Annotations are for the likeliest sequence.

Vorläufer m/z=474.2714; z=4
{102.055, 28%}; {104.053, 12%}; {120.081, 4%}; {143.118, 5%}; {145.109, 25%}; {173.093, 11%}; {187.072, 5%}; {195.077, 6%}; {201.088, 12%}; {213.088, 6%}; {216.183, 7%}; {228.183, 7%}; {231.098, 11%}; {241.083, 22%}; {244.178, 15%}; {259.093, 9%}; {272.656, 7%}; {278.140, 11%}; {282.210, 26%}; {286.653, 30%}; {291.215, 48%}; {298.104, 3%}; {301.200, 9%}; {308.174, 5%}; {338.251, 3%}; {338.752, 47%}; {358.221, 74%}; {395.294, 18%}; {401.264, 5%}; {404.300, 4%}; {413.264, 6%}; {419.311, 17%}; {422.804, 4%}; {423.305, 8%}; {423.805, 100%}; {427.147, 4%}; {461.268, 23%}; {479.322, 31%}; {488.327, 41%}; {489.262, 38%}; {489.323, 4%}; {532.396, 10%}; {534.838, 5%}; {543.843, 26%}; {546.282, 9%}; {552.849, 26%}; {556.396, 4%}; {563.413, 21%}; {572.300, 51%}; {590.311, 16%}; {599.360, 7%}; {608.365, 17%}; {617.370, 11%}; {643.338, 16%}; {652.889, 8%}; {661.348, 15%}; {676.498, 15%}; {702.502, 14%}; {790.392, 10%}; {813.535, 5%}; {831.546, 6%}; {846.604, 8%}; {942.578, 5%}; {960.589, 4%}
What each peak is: 102.055 imm E | 104.053 imm M | 145.109 intact tag | 173.093 internal TA | 187.072 internal EG | 201.088 internal AE | 216.183 a1 | 231.098 internal EE-CO | 241.083 internal EE-H2O | 244.178 b1 | 259.093 internal EE | 282.210 y2^2+ | 291.215 y1 | 338.752 y3^2+ | 358.221 b2 | 395.294 y4^2+ | 423.805 y5^2+ | 461.268 a3 | 479.322 y6-H2O^2+ | 488.327 y6^2+ | 489.262 b3 | 543.843 y7-H2O^2+ | 552.849 y7^2+ | 556.396 internal GLLK[+144.1021] | 563.413 y2 | 572.300 b4-H2O | 590.311 b4 | 608.365 y8-H2O^2+ | 617.370 y8^2+ | 643.338 b5-H2O | 652.889 y9^2+ | 661.348 b5 | 676.498 y3 | 790.392 b6 | 846.604 y5
ID: [+144.1021]-VNMTAEEEGLLK[+144.1021]K[+144.1021]
Certainty: very high, 99%
Modified residues: an iTRAQ 4-plex tag on the N-terminus, an iTRAQ 4-plex tag on K12 and an iTRAQ 4-plex tag on K13; Chemical formula: C74[13C]9H144N19[15N]3O25S; Theoretical neutral mass: 1893.0607 Da; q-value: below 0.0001; Protein match: L-lactate dehydrogenase C chain (Ldhc, P00342); Residues: 306-318; Neutral mass: 1893.056 Da; Residues the ladder does not order: none

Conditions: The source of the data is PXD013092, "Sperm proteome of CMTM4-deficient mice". The sample derives from Mus musculus. Sample details: material: sperm; itraq mix: Cmtm4 knockout and wild type. Proteins were subjected to digestion with trypsin. The mass spectrometer was Q Exactive.